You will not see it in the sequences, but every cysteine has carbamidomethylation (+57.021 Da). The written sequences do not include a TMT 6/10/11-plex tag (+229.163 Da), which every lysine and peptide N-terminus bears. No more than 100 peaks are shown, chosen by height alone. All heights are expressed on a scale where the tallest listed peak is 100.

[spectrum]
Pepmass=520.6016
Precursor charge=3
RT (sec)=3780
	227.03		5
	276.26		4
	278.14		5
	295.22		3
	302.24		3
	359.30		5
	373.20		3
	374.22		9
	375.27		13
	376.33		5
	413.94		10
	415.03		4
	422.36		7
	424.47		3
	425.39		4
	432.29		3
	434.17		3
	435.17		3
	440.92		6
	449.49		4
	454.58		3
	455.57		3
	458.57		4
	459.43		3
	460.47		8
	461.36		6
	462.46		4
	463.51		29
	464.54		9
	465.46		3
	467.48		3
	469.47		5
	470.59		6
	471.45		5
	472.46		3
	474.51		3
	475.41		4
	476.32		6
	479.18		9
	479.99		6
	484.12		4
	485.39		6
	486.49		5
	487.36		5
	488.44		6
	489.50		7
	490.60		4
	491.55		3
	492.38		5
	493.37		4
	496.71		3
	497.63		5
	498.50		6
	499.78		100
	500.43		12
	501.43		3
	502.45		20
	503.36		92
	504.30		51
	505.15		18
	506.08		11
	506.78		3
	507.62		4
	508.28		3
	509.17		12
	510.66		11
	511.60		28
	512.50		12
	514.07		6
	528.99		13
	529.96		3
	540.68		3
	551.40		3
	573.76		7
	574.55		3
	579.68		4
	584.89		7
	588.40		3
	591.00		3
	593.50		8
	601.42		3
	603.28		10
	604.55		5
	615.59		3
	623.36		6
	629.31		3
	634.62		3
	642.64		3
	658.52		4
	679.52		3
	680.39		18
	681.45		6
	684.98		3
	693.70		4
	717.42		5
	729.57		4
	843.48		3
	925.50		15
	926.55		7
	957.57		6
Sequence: ASYEYNVEVTR
Assignment confidence: almost certain, 99%
Mods: only the fixed ones
Elemental formula: C66[13C]4H107N16[15N]O23
Precursor error: -0.0 ppm
Cleavages seen: 6 of 10
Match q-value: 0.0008
Protein match: Fructose-1,6-bisphosphate aldolase (cbbA, Q8VW88)
Protein positions: 116-126
Precursor neutral mass: 1558.783 Da
Stretches of unproven order: A1-Y3, V9-R11
Peak identities: y(3) (375.27) | b(6)^2 (479.18) | b(7)^2 (528.99) | b(3) (551.40) | y(5) (603.28) | b(4) (680.39) | b(4)+i (681.45) | y(6) (717.42) | b(5) (843.48) | b(6) (957.57)

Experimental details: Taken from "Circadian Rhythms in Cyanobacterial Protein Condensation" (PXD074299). The sample originates from Synechococcus elongatus PCC 7942 = FACHB-805. Conditions of this sample: strain: PCC 7942; time: dawn; extract: insoluble pellet fraction. Protease used: trypsin. Tandem mass spectra were obtained on Orbitrap Fusion Lumos by means of CID fragmentation. The fragment scans are low resolution (about ±0.5 m/z).